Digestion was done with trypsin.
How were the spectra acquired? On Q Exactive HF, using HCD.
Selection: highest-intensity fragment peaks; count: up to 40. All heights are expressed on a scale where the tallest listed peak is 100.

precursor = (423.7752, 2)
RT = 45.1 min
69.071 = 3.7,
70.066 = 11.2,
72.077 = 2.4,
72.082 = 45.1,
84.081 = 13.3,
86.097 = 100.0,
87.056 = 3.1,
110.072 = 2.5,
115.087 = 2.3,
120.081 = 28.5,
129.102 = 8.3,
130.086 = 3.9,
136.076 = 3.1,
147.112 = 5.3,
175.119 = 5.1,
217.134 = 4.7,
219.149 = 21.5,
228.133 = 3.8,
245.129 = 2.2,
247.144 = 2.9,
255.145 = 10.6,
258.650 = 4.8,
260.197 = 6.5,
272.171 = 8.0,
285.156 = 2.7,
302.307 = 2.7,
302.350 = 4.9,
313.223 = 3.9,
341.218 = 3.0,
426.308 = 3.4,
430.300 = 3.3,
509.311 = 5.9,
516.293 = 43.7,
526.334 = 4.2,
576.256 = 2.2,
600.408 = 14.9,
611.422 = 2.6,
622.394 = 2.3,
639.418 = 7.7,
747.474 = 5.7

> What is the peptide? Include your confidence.
VFGLGLLK
Reliability: 99%

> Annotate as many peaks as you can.
147.11	y1 +K
260.20	y2 +L
430.30	y4 +GL
600.41	y6 +GL
747.47	y7 +F
247.14	b2 +VF
129.10	y1-H2O
130.09	y1-NH3
219.15	a2
228.13	GLG internal
341.22	GLGL internal
72.08	imm V
84.08	imm K-NH3
86.10	imm L/I
120.08	imm F
Likely also present: KLAVNLIPFPR (3+), giving y1 175.12, y2 272.17, b3 313.22, y4 516.29, b5 526.33, b6 639.42